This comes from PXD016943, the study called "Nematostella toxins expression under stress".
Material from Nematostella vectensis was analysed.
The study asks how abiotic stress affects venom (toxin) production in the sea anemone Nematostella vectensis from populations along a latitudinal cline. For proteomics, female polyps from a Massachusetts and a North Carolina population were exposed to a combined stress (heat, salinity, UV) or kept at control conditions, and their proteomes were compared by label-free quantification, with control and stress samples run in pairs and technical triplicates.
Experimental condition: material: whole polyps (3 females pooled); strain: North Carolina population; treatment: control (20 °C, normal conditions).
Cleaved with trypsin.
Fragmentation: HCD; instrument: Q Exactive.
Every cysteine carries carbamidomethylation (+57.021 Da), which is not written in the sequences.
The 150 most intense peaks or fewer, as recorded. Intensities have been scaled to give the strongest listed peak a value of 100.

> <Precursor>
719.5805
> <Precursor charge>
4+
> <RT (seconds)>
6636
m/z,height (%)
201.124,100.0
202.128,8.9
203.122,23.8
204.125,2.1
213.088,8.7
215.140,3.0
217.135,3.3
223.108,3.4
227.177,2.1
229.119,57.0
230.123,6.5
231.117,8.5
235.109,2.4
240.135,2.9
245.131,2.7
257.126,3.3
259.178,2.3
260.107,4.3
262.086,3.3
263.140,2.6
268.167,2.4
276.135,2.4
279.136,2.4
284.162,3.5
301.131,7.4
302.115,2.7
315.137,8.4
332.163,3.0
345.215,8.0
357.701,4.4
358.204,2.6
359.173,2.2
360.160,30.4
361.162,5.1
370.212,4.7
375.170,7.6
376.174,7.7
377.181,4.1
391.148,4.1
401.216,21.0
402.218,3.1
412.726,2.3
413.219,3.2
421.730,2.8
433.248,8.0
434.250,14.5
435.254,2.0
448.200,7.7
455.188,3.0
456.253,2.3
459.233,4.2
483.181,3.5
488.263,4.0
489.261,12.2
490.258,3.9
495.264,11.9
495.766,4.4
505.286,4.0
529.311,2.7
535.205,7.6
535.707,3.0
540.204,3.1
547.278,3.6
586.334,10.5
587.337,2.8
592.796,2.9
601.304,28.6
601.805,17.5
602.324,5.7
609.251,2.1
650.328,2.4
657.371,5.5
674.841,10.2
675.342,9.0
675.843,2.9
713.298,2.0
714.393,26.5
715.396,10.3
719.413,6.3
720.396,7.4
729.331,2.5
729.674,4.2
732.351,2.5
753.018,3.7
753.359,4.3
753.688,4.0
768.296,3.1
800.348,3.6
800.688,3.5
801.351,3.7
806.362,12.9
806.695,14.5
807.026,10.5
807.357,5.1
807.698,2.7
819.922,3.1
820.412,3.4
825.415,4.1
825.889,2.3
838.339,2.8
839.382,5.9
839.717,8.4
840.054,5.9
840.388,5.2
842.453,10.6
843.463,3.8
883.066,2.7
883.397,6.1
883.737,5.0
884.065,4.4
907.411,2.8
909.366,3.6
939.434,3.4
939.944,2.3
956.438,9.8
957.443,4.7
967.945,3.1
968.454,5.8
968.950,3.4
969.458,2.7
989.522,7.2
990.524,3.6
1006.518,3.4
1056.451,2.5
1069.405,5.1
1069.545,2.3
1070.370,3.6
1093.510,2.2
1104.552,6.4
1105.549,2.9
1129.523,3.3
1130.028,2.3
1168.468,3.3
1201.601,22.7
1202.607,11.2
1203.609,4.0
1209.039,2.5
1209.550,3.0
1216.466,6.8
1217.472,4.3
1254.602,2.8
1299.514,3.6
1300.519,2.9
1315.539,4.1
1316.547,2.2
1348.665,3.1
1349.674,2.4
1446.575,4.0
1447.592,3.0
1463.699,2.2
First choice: DIMVCAGGHGPMWDFPDFQGAGKPER
Reliability: firm, 99%
PTMs: only the fixed ones | Chemical formula: C126H183N35O37S3 | Matched intensity: 69% | Observed mass: 2874.293 Da
Peak annotations: a(2) 201.12; a(2) 13C 202.13; MV-CO internal 203.12; MV-CO internal 13C 204.13; PD internal 213.09; b(2) 229.12; b(2) 13C 230.12; MV internal 231.12; IM internal 245.13; QGA internal 257.13; VC internal 260.11; FQ internal 276.14; WD internal 302.12; a(3) 332.16; y(7) 2+ 357.70; y(7) 2+ 13C 358.20; b(3) 360.16; b(3) 13C 361.16; MVC internal 391.15; y(3) 401.22; y(3) 13C 402.22; y(8)-H2O 2+ 412.73; y(8)-NH3 2+ 413.22; y(8) 2+ 421.73; b(4) 459.23; y(9) 2+ 495.26; y(9) 2+ 13C 495.77; y(4) 529.31; y(5) 586.33; y(5) 13C 587.34; y(11)-NH3 2+ 592.80; y(11) 2+ 601.30; y(11) 2+ 13C 601.81; y(6) 657.37; y(12) 2+ 674.84; y(12) 2+ 13C 675.34; y(12) 2+ 13C2 675.84; y(7) 714.39; y(7) 13C 715.40; y(20) 3+ 729.33; y(13) 2+ 732.35; y(21) 3+ 753.02; y(21) 3+ 13C 753.36; y(21) 3+ 13C2 753.69; y(22) 3+ 806.36; y(22) 3+ 13C 806.70; y(22) 3+ 13C2 807.03; y(22) 3+ 13C3 807.36; y(8)-NH3 825.42; y(23) 3+ 839.38; y(23) 3+ 13C 839.72; y(23) 3+ 13C2 840.05; y(23) 3+ 13C3 840.39; y(8) 842.45; y(8) 13C 843.46; y(24) 3+ 883.07; y(24) 3+ 13C 883.40; y(24) 3+ 13C2 883.74; y(24) 3+ 13C3 884.07; y(16) 2+ 939.43; y(17) 2+ 967.95; y(17) 2+ 13C 968.45; y(17) 2+ 13C2 968.95; y(17) 2+ 13C3 969.46; y(9) 989.52; y(9) 13C 990.52; y(20) 2+ 1093.51; y(10) 1104.55; y(10) 13C 1105.55; y(11) 1201.60; y(11) 13C 1202.61; y(11) 13C2 1203.61; y(22) 2+ 1209.04; y(22) 2+ 13C 1209.55; y(12) 1348.67; y(12) 13C 1349.67; y(13) 1463.70